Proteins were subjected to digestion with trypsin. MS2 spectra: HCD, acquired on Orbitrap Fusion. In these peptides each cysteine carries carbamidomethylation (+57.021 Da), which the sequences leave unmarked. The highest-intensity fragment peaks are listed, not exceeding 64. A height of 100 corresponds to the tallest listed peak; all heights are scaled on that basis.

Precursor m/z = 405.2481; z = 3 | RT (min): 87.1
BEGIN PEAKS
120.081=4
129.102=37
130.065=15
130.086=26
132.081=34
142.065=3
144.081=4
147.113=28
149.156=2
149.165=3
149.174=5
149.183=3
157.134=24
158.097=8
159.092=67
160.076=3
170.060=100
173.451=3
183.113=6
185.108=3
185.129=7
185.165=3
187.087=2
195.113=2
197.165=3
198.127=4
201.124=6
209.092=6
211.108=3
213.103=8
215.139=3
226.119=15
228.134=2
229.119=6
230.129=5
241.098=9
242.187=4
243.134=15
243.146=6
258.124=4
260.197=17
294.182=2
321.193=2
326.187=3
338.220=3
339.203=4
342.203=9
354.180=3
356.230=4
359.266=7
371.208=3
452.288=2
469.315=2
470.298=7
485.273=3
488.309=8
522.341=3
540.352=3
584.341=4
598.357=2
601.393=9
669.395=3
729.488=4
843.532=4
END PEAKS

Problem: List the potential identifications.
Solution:
- WALNKLEVLK [high, 99%]

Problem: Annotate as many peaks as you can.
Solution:
m/z 159.092: Imm-W
m/z 129.102: y1-H2O
m/z 147.113: y1
m/z 130.086: y1-NH3
m/z 260.197: y2
m/z 601.393: y5
m/z 342.203: internal LEV
m/z 488.309: y4
m/z 359.266: y3
m/z 470.298: y4-H2O
m/z 230.129: a2
m/z 729.488: y6
m/z 356.230: internal LNK
m/z 843.532: y7
m/z 242.187: y2-H2O
m/z 258.124: b2
m/z 485.273: internal NKLE
m/z 371.208: b3
m/z 469.315: internal LNKL

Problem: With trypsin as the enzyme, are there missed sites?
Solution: 1 altogether: after K5.

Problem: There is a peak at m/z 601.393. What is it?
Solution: Ion: y5. m/z: 601.393. Corresponds to the last 5 residues (LEVLK), charge 1+.